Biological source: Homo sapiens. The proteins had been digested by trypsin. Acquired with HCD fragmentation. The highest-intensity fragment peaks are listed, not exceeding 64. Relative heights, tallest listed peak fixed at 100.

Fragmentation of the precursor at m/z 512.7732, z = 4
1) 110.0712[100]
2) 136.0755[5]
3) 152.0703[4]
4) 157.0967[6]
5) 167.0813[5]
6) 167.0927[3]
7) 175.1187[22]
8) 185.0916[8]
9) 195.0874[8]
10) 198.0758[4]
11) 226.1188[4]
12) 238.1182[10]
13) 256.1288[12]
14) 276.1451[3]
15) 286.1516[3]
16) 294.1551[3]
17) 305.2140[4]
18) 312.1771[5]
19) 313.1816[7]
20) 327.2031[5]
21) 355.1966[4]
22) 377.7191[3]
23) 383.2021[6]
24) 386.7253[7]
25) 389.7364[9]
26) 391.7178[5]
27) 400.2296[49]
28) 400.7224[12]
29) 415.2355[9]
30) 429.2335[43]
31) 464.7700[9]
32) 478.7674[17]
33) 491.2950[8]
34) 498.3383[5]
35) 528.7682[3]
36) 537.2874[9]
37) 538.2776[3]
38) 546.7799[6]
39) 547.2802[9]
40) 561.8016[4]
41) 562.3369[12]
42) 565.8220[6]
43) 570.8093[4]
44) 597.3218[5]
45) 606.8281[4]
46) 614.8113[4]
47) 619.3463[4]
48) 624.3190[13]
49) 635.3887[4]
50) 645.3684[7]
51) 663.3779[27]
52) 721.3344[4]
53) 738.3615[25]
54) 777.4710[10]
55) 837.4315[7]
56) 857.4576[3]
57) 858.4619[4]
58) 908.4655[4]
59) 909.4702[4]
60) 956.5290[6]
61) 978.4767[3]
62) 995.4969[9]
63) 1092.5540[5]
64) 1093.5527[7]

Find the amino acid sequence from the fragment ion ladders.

For the precursor at m/z 512.7732 in charge state 4+, the neutral mass is 2047.064 Da.

y fragments, read from the C-terminus, starting with one water and one proton (19.018):
y1 175.1187: +156.1009 = R
y3 400.2296: +225.1109 = a gap that could be P + Q
y4 537.2874: +137.0578 = H
y5 624.3190: +87.0316 = S
y6 738.3615: +114.0425 = N
y7 837.4315: +99.0700 = V
y8 908.4655: +71.0340 = A
y9 995.4969: +87.0314 = S
y10 1092.5540: +97.0571 = P
What remains between the final y ion and the whole peptide (MH+)? 955.52 = a gap (residues unknown)

Here is the b series, read from the N-terminus and starting from a proton (1.007):
b1 491.2950: +490.2877 = W with the terminal +304.21
b3 663.3779: +172.0829 = a gap that could be A + T
b5 857.4576: +194.0797 = a gap that could be G + H
b6 956.5290: +99.0714 = V

These singly charged ions give only part of the sequence: (tmtpro)-W{172.0829}{194.0797}VPSAVNSH{225.1109}R.

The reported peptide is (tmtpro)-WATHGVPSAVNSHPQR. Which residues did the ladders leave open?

The gap of 172.0829 is AT, calculated 172.085.
The gap of 194.0797 is HG, calculated 194.080.
The gap of 225.1109 is PQ, calculated 225.111.
Total: 2047.067 Da calculated, 2047.064 Da from the precursor.

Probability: 0.99
Explained peaks: 110.0712 (immonium H); 157.0967 (GV internal); 167.0813 (PS-H2O internal); 167.0927 (HG-CO internal); 175.1187 (y1); 185.0916 (PS internal); 195.0874 (HG internal); 226.1188 (PQ internal); 238.1182 (PSA-H2O internal); 256.1288 (PSA internal); 286.1516 (y2-NH3); 294.1551 (HGV internal); 305.2140 (cleaved tag); 355.1966 (VPSA internal); 383.2021 (y3-NH3); 391.7178 (b4-H2O²⁺); 400.2296 (y3); 400.7224 (b4²⁺); 429.2335 (b5²⁺); 478.7674 (b6²⁺); 491.2950 (b1); 537.2874 (y4); 546.7799 (y10²⁺); 561.8016 (b8-H2O²⁺); 570.8093 (b8²⁺); 597.3218 (b9-H2O²⁺); 624.3190 (y5); 635.3887 (a3); 645.3684 (b3-H2O); 663.3779 (b3); 721.3344 (y6-NH3); 738.3615 (y6); 837.4315 (y7); 857.4576 (b5); 858.4619 (b5 isotope); 908.4655 (y8); 909.4702 (y8 isotope); 956.5290 (b6); 978.4767 (y9-NH3); 995.4969 (y9); 1092.5540 (y10); 1093.5527 (y10 isotope)